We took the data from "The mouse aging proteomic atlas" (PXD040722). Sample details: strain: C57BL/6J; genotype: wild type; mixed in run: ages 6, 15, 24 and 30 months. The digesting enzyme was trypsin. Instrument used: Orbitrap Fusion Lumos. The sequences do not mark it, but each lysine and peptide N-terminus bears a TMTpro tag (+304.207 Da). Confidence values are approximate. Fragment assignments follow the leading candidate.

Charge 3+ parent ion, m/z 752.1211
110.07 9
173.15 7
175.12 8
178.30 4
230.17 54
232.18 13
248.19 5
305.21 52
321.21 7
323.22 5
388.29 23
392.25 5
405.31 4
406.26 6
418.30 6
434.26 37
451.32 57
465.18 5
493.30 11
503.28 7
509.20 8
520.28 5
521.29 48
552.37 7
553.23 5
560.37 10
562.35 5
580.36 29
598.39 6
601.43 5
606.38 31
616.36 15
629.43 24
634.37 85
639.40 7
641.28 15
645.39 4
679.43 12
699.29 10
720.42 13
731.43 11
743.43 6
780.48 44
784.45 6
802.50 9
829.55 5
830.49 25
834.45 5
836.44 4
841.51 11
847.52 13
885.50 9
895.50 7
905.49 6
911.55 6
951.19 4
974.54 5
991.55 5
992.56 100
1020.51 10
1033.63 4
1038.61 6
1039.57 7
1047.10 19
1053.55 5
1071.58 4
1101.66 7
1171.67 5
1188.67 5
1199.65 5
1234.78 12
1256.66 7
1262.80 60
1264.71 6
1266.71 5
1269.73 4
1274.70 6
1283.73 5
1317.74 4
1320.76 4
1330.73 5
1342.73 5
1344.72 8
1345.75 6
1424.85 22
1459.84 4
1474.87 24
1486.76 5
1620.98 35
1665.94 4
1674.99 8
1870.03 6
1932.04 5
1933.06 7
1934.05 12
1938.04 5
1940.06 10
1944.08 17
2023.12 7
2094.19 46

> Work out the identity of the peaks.
y1: 451.32
y2: 580.36
y3: 679.43
y4: 780.48
y5: 895.50
y6: 992.56
y7: 1424.85
y9: 1620.98
b1: 434.26
b2: 521.29
b3: 634.37
b4: 731.43
b5: 830.49
b6: 1262.80
b8: 1474.87
b10: 1674.99
y2-H2O: 562.35
y6-H2O: 974.54
b2-H2O: 503.28
b3-H2O: 616.36
a1: 406.26
a2: 493.30
a3: 606.38
a5: 802.50
internal-PVK: 629.43
internal-KPD: 645.39
internal-PVKPD: 841.51
tag ion: 305.21

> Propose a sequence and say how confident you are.
  ESLPVKPDTVEK [almost certain, 99%]